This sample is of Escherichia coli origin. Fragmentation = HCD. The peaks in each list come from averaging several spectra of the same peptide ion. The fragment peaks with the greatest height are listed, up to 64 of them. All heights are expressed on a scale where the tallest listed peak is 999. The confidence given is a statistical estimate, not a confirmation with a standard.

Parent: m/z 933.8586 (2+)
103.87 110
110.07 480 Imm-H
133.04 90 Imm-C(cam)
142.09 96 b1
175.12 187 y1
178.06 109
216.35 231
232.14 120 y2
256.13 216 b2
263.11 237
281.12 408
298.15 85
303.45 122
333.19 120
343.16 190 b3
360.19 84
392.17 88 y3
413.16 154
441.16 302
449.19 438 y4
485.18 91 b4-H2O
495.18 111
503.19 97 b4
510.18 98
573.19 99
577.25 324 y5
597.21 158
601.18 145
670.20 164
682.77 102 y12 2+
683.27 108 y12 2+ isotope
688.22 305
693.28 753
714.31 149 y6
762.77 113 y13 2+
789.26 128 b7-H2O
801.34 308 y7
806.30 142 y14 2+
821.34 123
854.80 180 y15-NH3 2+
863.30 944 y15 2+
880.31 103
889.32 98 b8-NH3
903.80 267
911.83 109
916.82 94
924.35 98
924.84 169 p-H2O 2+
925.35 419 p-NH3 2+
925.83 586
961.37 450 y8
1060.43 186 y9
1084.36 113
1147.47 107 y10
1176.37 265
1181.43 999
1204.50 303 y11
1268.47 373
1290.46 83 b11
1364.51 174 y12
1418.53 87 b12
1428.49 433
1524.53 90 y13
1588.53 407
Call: [+42.0106]-VNSC[+57.0215]C[+57.0215]GSVC[+57.0215]SHQGC[+57.0215]GR
Estimated confidence: 99%
Mods: acetylation on the N-terminus, carbamidomethylation on C4, carbamidomethylation on C5, carbamidomethylation on C9 and carbamidomethylation on C14
Formula: C68H111N27O27S4
Calculated monoisotopic mass: 1865.7026 Da
Share of listed intensity explained: 47%
Bond coverage: 15 of 15
Order taken from the database: none